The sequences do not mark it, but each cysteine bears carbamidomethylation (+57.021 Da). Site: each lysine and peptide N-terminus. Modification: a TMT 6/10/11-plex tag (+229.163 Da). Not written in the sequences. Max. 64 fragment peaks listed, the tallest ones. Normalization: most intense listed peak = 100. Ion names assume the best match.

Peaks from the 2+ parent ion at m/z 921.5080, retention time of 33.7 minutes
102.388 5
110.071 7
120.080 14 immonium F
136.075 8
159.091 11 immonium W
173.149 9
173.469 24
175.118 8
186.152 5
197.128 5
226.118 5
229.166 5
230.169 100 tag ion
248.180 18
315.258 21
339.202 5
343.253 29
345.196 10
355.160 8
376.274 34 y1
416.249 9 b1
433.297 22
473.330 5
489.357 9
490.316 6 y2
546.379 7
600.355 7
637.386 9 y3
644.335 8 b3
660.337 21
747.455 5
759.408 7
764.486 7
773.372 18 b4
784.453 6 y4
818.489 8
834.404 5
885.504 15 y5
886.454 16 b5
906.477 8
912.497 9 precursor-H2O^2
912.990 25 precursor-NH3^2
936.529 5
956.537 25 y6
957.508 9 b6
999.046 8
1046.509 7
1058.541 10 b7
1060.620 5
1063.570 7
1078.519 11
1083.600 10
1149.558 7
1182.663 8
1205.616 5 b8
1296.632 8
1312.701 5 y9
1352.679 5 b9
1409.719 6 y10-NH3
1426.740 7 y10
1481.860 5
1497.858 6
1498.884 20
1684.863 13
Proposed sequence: WNNEIATFFNK (good)
Modifications: only the fixed ones | Calculated monoisotopic mass: 1840.9878 Da | Error: +7.4 ppm | Cleavages seen: 10 of 10 | Protein: Probable alpha/beta-glucosidase agdC (CTHT_0050770, G0SD45) | Position in protein: 414-424 | Organism: Chaetomium thermophilum | Observed mass: 1841.001 Da | Cleavage: one end was not made by the enzyme | Residues whose order the peaks leave open: none

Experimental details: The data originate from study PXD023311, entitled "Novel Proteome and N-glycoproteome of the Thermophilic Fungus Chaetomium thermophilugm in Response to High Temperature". Biological source: Thermochaetoides thermophila. Sample details: strain: CGMCC 3.17990; material: mycelium; medium: CCM medium; time: 3 days growth; temperature: 30, 50 and 55 °C mixed in one TMT set; fraction: 4. Protein cleavage by trypsin. The peptide ions were fragmented by HCD; the mass spectrometer was Q Exactive Plus.